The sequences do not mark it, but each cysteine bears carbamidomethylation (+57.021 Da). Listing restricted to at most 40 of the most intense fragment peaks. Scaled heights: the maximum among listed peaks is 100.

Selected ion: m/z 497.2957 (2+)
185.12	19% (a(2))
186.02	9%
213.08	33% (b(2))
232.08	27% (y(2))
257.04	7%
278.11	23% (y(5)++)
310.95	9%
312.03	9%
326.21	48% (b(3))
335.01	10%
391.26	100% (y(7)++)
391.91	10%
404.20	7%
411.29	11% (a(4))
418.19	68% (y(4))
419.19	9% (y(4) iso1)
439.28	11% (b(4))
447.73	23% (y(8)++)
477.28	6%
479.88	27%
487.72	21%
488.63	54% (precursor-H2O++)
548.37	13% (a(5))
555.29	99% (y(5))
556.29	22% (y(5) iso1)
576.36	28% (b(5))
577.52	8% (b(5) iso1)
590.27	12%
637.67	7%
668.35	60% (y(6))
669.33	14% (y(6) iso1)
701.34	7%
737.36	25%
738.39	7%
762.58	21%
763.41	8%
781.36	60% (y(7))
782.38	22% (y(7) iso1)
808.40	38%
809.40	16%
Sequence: VILLHGEGR
P(correct): 0.99
PTMs: none; Formula: C44H76N14O12; Theoretical neutral mass: 992.5767 Da; Mass error: +0.1 ppm; Share of listed intensity explained: 75%; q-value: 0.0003; Protein match: Enoyl-CoA hydratase (HNR31_000487, A0A7V9Z4D7); Neutral mass: 992.577 Da; Order not shown by the fragments: G6-E7, G8-R9

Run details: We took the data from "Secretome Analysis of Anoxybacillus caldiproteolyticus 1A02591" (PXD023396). Source organism: Thermaerobacillus caldiproteolyticus. Secreted proteases of a thermophilic deep-sea hydrothermal vent bacterium were surveyed to understand its role in organic nitrogen degradation. The strain was grown in casein medium and the culture supernatant proteome was analysed in a single run. Recorded for this sample: strain: 1A02591; material: culture supernatant (secretome); medium: casein medium (0.3% casein, 0.2% yeast extract, artificial seawater, pH 7.5); time: 12 h growth at 55°C; extract: TCA/acetone precipitated proteins, trypsin digest; genome: JAEILW000000000. enzyme=trypsin. Acquisition details: instrument LTQ Orbitrap Elite, fragmentation CID. Fragment tolerance: 0.5 m/z.